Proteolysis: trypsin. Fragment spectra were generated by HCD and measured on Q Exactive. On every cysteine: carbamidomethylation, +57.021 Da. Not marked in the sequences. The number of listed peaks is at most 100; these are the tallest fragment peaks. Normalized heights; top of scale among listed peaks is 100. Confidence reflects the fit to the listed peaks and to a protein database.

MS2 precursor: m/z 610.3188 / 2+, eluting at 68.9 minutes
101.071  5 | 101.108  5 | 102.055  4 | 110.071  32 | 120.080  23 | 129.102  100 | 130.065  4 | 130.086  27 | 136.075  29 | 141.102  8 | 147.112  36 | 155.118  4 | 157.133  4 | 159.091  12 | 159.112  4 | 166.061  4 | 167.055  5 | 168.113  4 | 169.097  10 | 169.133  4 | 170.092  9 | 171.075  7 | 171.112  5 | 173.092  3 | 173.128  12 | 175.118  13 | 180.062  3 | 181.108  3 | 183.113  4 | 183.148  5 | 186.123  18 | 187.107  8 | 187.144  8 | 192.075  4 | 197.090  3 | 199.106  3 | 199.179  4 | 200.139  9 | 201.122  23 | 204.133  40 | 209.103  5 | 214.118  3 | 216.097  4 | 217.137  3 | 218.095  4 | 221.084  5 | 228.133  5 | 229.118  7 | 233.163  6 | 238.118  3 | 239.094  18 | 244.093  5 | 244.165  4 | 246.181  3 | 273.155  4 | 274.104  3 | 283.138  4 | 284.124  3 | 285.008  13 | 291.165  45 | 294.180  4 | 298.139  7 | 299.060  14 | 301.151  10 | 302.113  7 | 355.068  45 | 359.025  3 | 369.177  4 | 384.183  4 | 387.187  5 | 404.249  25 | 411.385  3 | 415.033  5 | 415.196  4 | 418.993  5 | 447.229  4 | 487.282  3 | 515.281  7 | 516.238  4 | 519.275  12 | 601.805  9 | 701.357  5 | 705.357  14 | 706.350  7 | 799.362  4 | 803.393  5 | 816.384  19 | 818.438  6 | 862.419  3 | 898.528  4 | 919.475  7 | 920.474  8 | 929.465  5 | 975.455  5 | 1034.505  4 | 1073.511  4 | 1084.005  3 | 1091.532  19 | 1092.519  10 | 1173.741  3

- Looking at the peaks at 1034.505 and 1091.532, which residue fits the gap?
  Here the gap is 57.027, a match for glycine (G) with its residue mass of 57.021.

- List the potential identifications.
  KGDTLWDISGK (99%)

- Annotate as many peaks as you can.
  y1-H2O at 129.102 | y3 at 291.165 | y2 at 204.133 | y1 at 147.112 | y1-NH3 at 130.086 | y4 at 404.249 | b7 at 816.384 | y10 at 1091.532 | b2 at 186.123 | y6 at 705.357 | y5 at 519.275 | imm. W at 159.091 | b3 at 301.151 | b2-NH3 at 169.097 | parent-NH3++ at 601.805 | y2-NH3 at 187.107 | y8 M+1 at 920.474 | y8 at 919.475 | b5 at 515.281 | y7 at 818.438 | b6 at 701.357 | a1 at 101.108 | b8 at 929.465 | internal GDTL at 387.187 | b3-H2O at 283.138 | b7-NH3 at 799.362 | y9 at 1034.505 | a3 at 273.155 | b4-H2O at 384.183 | b2-H2O at 168.113 | b10 at 1073.511 | internal LWD at 415.196 | internal GDT at 274.104 | a5 at 487.282 | b3-NH3 at 284.124

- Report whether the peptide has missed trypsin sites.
  Uncut after K1; total 1.

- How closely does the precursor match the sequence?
  Theoretical m/z = 610.3195, thus error = -1.2 ppm.

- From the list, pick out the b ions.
  b2, b3, b5, b6, b7, b8 and b10.